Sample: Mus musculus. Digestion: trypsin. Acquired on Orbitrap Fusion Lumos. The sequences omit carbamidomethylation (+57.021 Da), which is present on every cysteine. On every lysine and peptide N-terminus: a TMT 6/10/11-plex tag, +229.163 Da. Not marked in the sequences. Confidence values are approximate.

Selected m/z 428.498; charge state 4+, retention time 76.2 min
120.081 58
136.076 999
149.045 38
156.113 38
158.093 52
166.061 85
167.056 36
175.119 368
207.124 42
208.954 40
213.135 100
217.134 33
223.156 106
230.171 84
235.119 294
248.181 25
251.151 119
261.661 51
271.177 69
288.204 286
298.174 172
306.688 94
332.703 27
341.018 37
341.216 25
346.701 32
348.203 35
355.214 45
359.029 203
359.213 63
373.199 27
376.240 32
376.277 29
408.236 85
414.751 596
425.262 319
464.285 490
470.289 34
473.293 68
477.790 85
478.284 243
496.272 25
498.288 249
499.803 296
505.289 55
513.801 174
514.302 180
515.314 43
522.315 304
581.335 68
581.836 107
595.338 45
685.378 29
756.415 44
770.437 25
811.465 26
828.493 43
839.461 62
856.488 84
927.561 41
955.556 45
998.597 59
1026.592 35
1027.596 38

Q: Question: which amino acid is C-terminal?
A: Arginine (R)

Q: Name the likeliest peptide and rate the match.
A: ERPPFVAYPHLR (near certain, 99%)

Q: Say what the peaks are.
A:
* 120.081 = imm F
* 136.076 = imm Y
* 158.093 = y1-NH3
* 175.119 = y1
* 207.124 = internal PH-CO
* 213.135 = y3^2
* 223.156 = internal HL-CO
* 230.171 = intact tag
* 235.119 = internal PH
* 251.151 = internal HL
* 261.661 = y4^2
* 271.177 = y2-NH3
* 288.204 = y2
* 298.174 = b3-NH3^2
* 306.688 = b3^2
* 346.701 = b4-NH3^2
* 348.203 = internal PHL
* 355.214 = b4^2
* 359.213 = b1
* 408.236 = y3-NH3
* 425.262 = y3
* 478.284 = b6^2
* 498.288 = b2-NH3
* 505.289 = y4-NH3
* 513.801 = b7^2
* 514.302 = b7^2 13C
* 515.314 = b2
* 522.315 = y4
* 595.338 = b8^2
* 685.378 = y5
* 756.415 = y6
* 828.493 = a5
* 839.461 = b5-NH3
* 856.488 = b5
* 927.561 = a6
* 955.556 = b6
* 998.597 = a7
* 1026.592 = b7
* 1027.596 = b7 13C